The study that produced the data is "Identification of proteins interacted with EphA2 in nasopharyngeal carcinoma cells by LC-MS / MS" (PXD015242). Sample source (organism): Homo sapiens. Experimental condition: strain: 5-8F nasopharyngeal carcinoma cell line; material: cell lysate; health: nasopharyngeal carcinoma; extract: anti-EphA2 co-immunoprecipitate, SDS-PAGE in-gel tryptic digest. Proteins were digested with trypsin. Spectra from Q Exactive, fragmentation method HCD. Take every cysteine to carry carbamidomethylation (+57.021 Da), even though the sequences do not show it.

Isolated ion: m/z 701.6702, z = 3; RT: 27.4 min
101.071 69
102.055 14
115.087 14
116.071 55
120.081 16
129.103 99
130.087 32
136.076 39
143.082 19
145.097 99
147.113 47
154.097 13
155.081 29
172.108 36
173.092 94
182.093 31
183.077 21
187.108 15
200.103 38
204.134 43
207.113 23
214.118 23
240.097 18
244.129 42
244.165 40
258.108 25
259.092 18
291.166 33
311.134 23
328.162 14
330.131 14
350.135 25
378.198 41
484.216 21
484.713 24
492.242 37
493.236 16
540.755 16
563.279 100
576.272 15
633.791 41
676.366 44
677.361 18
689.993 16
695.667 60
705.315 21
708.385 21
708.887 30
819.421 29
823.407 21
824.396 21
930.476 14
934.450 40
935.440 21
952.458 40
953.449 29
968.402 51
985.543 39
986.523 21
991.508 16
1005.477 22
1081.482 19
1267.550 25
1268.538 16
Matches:
1. QAQQERDELADE(me)IANSSGK - 0.90
Molecular formula: C84H139N27O36 | Precursor error: +0.6 ppm | Explained intensity: 61% | Bonds covered: 13 of 18 | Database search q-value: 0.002 | Protein's organism: Homo sapiens | Observed mass: 2101.989 Da
What each peak is:
| m/z | ion |
|---|---|
| 147.11 | y1+ +K |
| 204.13 | y2+ +G |
| 291.17 | y3+ +S |
| 378.20 | y4+ +S |
| 492.24 | y5+ +N |
| 563.28 | y6+ +A |
| 676.37 | y7+ +I |
| 819.42 | y8+ +E(me) |
| 934.45 | y9+ +D |
| 1005.48 | y10+ +A |
| 824.40 | y15++ |
| 952.46 | y17++ +QQ |
| 200.10 | b2+ +QA |
| 328.16 | b3+ +Q |
| 129.10 | y1-H2O+ |
| 130.09 | y1-NH3+ |
| 187.11 | y2-NH3+ |
| 182.09 | b2-H2O+ |
| 183.08 | b2-NH3+ |
| 311.13 | b3-NH3+ |
| 968.40 | b8-NH3+ |
| 484.22 | b8-H2O++ |
| 484.71 | b8-NH3++ |
| 1081.48 | b9-NH3+ |
| 540.76 | b9-H2O++ |
| 576.27 | b10-H2O++ |
| 1267.55 | b11-NH3+ |
| 633.79 | b11-H2O++ |
| 705.32 | b12-H2O++ |
| 101.07 | a1+ |
| 172.11 | a2+ |
| 695.67 | precursor-H2O+++ |
| 240.10 | int(QE-H2O) |
| 258.11 | int(QE) |
| 259.09 | int(DE(me)) |
| 330.13 | int(ADE(me)) |
| 102.06 | immonium E |